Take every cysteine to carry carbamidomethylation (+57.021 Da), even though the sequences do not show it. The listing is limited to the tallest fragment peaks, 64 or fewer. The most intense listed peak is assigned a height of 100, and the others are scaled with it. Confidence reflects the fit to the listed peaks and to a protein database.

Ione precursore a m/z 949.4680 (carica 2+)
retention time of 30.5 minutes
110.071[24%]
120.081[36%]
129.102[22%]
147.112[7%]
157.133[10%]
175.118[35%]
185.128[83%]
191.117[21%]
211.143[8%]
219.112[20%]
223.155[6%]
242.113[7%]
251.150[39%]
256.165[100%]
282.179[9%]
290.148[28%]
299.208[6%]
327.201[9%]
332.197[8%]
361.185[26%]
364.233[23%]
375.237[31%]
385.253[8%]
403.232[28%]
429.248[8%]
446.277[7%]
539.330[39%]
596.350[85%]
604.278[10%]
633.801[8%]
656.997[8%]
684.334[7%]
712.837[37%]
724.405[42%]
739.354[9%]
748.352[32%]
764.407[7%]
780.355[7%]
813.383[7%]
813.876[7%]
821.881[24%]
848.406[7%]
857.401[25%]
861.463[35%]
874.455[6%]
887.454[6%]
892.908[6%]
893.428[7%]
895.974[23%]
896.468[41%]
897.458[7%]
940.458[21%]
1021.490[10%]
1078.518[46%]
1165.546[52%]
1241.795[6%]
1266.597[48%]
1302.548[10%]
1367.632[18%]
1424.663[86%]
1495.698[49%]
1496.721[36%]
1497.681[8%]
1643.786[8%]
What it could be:
1) LAAFAGTTSGCHQGPGPLR, 99%
Mass error: -2.6 ppm
From protein: Inactive tyrosine-protein kinase PRAG1 (PRAG1, Q86YV5)
Protein positions: 211-229
Interpreted peaks:
256.165  b3
1424.663  y14
596.350  y6
185.128  b2
1165.546  y11
1495.698  y15
1266.597  y12
1078.518  y10
724.405  y7
539.330  y5
712.837  y14++
120.081  F immonium
861.463  y8
175.118  y1
748.352  y15++
375.237  a4
403.232  b4
290.148  internal AAF
361.185  internal AAFA
857.401  y17++
110.071  H immonium
821.881  y16++
191.117  internal AF-CO
940.458  precursor-H2O++
219.112  internal AF
1367.632  y13
1021.490  y9
157.133  a2
739.354  y15-H2O++
385.253  y3
211.143  internal PL
633.801  y12++
684.334  y13++
848.406  y17-H2O++
813.383  y16-NH3++
892.908  y18++

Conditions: Material from Homo sapiens was analysed. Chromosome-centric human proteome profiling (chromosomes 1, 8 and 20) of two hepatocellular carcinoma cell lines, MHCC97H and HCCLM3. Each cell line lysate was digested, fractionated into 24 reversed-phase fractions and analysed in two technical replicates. Recorded for this sample: run type: fraction series; strain: HCCLM3; material: cells; health: hepatocellular carcinoma; method: Q Exactive, data-dependent LC-MS/MS. The data were collected using HCD fragmentation.